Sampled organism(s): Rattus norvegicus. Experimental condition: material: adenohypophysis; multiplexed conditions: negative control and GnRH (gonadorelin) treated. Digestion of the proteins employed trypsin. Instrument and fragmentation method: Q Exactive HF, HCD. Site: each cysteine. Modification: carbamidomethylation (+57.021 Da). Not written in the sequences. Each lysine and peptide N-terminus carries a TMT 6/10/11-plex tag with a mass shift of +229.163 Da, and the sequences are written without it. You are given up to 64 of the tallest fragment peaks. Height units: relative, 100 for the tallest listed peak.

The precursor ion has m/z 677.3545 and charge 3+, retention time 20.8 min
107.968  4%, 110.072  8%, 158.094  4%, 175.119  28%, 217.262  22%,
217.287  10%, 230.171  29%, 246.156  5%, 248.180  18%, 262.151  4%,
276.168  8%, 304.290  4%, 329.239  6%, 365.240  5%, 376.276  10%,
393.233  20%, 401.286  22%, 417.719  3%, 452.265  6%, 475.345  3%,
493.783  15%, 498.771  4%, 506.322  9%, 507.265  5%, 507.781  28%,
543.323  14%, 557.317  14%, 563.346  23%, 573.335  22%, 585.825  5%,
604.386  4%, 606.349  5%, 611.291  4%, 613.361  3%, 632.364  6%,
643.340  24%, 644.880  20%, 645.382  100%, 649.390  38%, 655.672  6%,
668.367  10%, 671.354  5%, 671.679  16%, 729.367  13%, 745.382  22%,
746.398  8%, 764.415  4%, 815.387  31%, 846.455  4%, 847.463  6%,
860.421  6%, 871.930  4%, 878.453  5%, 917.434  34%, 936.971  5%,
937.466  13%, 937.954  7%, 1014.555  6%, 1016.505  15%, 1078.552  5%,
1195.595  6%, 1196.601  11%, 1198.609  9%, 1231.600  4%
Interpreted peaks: y1 (175.119), y3 (401.286), y5 (573.335), y7 (745.382), y8 (860.421), y9 (917.434), y10 (1016.505), y12 (1231.600), b7 (1014.555), b7++ (507.781), b8++ (557.317), b9++ (585.825), b10++ (643.340), b12++ (729.367), b14++ (815.387), b15++ (871.930), y1-NH3 (158.094), b7-H2O++ (498.771), precursor-H2O+++ (671.354), precursor-NH3+++ (671.679), intact tag (230.171)
Shortlist:
1. RPSTQSQVGDGDGDLIR, probability 0.98
PTMs: only the fixed ones; Monoisotopic mass: 2029.0391 Da; Precursor mass error: +1.2 ppm; Matched intensity: 41%; Backbone bonds with an ion: 9 of 16; Protein match: RAB36, member RAS oncogene family (Rab36, A0ABK0L3X9); Residues: 244-260; Measured neutral mass: 2029.042 Da